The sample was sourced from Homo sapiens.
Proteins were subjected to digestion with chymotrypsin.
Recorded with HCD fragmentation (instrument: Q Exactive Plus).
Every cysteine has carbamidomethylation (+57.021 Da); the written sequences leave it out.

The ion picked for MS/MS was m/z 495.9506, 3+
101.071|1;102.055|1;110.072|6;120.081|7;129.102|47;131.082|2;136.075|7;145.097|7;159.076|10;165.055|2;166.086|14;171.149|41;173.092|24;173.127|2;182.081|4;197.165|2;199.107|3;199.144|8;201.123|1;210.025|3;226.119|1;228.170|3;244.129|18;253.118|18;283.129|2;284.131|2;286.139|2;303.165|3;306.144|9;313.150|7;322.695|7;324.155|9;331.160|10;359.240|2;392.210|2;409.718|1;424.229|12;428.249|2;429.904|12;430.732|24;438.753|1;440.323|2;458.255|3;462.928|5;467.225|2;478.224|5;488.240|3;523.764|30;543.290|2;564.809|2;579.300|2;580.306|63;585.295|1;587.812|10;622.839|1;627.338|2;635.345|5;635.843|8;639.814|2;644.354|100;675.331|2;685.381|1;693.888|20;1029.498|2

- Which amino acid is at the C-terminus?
  Leucine or isoleucine (L/I).

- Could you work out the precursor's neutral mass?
  (m/z − 1.00728) × 3 = 1484.830 Da.

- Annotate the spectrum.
  359.240 y3
322.695 y5^2+
430.732 y7^2+
523.764 y9^2+
580.306 y10^2+
644.354 y11^2+
429.904 y11^3+
693.888 y12^2+
462.928 y12^3+
199.144 b2
440.323 b4
1029.498 y9-NH3
635.345 y11-H2O^2+
635.843 y11-NH3^2+
685.381 y12-NH3^2+
171.149 a2
228.170 internal VK
428.249 internal KLAD
102.055 imm E

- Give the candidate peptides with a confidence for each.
  VVKLADTDRERAL
Assignment confidence: almost certain, 99%